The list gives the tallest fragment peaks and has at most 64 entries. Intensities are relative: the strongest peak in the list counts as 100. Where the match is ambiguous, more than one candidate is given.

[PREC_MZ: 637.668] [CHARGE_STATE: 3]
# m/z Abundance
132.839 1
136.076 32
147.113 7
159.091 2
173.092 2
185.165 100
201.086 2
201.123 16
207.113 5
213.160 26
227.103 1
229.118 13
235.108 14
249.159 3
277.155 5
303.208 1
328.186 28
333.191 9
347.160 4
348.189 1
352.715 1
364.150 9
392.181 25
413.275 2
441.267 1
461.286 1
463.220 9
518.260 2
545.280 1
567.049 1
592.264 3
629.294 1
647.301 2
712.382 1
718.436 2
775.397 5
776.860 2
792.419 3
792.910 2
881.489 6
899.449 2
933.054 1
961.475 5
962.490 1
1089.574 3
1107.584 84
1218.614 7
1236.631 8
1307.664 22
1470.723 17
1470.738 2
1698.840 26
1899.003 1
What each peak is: 136.076 Y immonium, 147.113 y1, 159.091 W immonium, 173.092 int(AE-CO), 185.165 a2, 201.086 int(AE), 201.123 int(DL-CO), 207.113 int(YA-CO), 213.160 b2, 227.103 int(EP), 229.118 int(DL), 235.108 int(YA), 249.159 int(LY-CO), 277.155 int(LY), 328.186 b3, 333.191 y2, 364.150 int(YAE), 392.181 int(DLY), 413.275 a4, 441.267 b4, 461.286 y3, 463.220 int(DLYA), 518.260 int(PEYK), 647.301 int(PEYKE), 718.436 y5, 775.397 int(PEYKEK), 792.419 y12++, 881.489 y6, 899.449 y14++, 1089.574 y8-H2O, 1107.584 y8, 1218.614 y9-H2O, 1236.631 y9, 1307.664 y10, 1470.723 y11, 1698.840 y13
Potential peptides:
#1 LVDLYAEPEYKEKWK	0.99
Theoretical neutral mass: 1909.9826 Da; Matched intensity: 94%; Cleavages seen: 12 of 14; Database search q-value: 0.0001; Source protein: Elongation factor 2 (fusA, A0A060HQK7); Position in protein: 208-222; Protein's organism: Nitrososphaera viennensis; Measured neutral mass: 1909.982 Da; Order not shown by the fragments: P8-E9, K11-E12

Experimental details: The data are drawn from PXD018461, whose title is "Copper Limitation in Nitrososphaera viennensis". Sample: Nitrososphaera viennensis EN76. Conditions of this sample: strain: EN76; material: cells; treatment: copper limitation (TETA chelator); time: 13 days; extract: TRIzol protein extract. Proteolytic enzyme: trypsin. Spectrometer: Q Exactive Plus. The software merged each recognised isotope cluster into one peak at charge 1.